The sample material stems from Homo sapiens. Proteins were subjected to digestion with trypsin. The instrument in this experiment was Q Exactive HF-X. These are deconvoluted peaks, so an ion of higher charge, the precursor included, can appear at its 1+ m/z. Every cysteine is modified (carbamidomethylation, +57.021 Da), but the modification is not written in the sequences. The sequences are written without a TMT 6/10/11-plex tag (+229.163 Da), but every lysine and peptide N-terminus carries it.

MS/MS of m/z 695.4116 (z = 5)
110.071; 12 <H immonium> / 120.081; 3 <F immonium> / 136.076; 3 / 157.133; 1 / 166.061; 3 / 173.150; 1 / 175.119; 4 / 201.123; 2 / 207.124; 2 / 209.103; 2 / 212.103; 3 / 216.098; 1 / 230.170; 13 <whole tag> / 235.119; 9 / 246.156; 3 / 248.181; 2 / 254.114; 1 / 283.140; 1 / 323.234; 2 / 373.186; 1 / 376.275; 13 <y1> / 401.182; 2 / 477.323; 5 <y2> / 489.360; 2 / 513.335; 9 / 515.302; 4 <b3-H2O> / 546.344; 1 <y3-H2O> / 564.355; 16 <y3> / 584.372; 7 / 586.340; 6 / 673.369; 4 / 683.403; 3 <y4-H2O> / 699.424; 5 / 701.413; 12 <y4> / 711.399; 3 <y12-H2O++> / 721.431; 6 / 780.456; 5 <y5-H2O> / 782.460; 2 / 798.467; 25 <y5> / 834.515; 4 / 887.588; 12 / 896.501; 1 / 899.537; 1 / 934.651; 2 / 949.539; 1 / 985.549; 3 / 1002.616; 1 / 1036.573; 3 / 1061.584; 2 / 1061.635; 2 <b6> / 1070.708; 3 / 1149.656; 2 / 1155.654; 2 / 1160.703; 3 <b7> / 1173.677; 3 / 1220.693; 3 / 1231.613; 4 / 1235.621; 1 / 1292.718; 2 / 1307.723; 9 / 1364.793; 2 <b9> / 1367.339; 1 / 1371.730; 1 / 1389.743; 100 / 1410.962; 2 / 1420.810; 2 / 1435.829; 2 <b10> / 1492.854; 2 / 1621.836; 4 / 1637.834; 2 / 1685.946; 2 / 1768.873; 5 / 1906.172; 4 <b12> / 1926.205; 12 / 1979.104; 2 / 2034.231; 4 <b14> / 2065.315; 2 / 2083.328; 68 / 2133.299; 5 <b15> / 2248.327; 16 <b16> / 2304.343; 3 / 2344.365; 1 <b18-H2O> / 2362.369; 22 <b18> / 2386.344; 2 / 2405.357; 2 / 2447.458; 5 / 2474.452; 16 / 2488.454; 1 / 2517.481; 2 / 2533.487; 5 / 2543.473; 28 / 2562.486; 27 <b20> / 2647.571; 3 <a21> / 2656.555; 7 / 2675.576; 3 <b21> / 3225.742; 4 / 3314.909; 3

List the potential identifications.
TTTGNKVFGALKGAVDGGLSIPHSTK (confidence 99%)

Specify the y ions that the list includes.
y1, y2, y3, y4 and y5.

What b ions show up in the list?
b6, b7, b9, b10, b12, b14, b15, b16, b18, b20 and b21.

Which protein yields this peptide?
Large ribosomal subunit protein uL18 (RPL5, P46777), residues 153 to 178.

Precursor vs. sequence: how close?
Theoretical m/z 695.4118; mass error -0.2 ppm.